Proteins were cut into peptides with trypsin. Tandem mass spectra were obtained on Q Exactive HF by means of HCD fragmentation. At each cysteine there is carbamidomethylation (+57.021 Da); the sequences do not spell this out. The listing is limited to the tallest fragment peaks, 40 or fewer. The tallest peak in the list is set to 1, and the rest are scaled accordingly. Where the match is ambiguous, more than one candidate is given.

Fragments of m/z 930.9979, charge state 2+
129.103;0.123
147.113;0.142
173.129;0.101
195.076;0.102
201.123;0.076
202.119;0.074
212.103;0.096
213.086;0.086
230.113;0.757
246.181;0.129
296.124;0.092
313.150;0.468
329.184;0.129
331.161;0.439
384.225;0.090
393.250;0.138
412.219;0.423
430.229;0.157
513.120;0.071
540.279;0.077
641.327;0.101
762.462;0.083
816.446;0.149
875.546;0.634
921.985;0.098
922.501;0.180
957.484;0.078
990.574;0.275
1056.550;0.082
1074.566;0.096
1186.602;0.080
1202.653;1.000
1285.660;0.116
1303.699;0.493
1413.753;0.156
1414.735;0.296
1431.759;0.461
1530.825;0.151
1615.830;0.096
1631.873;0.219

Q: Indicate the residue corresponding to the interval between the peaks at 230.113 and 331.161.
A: Taking the difference yields 101.048, in agreement with threonine (T), residue mass 101.048.

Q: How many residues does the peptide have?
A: The peptide has 16 residues.

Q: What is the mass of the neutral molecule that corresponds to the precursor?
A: Take the m/z, subtract 1.00728, multiply what remains by 2, and you get 1859.981 Da.

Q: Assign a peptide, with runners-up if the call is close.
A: TQTVQTPDDIRNVFVK
Assignment confidence: near certain
Alternatives: none

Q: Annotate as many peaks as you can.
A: 129.103: y1-H2O+, 147.113: y1+, 173.129: int TV-CO, 201.123: int TV, 202.119: a2+, 212.103: b2-H2O+, 213.086: b2-NH3+, 230.113: b2+, 246.181: y2+, 313.150: b3-H2O+, 329.184: int QTV, 331.161: b3+, 393.250: y3+, 412.219: b4-H2O+, 430.229: b4+, 540.279: b5-H2O+, 641.327: b6-H2O+, 762.462: y6+, 816.446: y14++, 875.546: y7+, 921.985: prec-H2O++, 990.574: y8+, 1202.653: y10+, 1303.699: y11+, 1413.753: y12-H2O+, 1414.735: y12-NH3+, 1431.759: y12+, 1530.825: y13+, 1631.873: y14+

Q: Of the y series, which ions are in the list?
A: y1, y2, y3, y6, y7, y8, y10, y11, y12, y13 and y14.